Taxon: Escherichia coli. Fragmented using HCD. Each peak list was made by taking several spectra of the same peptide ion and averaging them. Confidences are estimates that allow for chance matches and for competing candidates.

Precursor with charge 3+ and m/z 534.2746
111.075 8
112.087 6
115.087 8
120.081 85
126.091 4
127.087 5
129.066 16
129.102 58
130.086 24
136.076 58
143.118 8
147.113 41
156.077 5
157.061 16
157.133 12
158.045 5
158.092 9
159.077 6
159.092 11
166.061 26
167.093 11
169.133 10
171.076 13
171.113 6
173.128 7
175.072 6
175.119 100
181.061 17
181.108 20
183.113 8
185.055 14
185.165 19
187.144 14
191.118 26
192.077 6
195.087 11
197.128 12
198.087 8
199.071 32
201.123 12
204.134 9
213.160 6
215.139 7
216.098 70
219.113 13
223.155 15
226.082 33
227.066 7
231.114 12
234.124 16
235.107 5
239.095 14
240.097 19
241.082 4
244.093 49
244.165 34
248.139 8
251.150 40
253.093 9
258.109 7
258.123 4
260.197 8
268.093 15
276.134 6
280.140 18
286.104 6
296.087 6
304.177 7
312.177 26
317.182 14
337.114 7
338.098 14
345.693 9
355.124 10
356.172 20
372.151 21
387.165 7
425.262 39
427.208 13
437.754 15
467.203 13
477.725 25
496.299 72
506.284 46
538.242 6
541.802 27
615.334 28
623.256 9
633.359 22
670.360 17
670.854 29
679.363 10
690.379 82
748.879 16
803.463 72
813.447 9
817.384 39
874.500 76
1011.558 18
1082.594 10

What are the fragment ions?
175.119 = y1 +R; 312.177 = y2 +H; 425.262 = y3 +L; 496.299 = y4 +A; 633.359 = y5 +H; 317.182 = y5++; 690.379 = y6 +G; 345.693 = y6++; 803.463 = y7 +L; 874.500 = y8 +A; 437.754 = y8++; 1011.558 = y9 +H; 506.284 = y9++; 1082.594 = y10 +A; 541.802 = y10++; 615.334 = y11++ +F; 679.363 = y12++ +Q; 244.093 = b2 +NE; 372.151 = b3 +Q; 158.092 = y1-NH3; 670.854 = y12-NH3++; 226.082 = b2-H2O; 227.066 = b2-NH3; 355.124 = b3-NH3; 216.098 = a2; 143.118 = int LG-CO; 167.093 = int GH-CO; 171.113 = int LG; 191.118 = int FA-CO; 195.087 = int GH; 219.113 = int FA; 223.155 = int LH-CO; 240.097 = int EQ-H2O; 248.139 = int QF-CO; 251.150 = int LH; 258.109 = int EQ; 276.134 = int QF; 280.140 = int AHA; 356.172 = int FAH; 427.208 = int FAHA; 112.087 = immonium R-NH3; 120.081 = immonium F

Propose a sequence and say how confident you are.
* NEQFAHALGHALHR (confidence 99%)

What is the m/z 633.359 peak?
m/z 633.359 = y5; the last 5 residues (HALHR), charge 1+.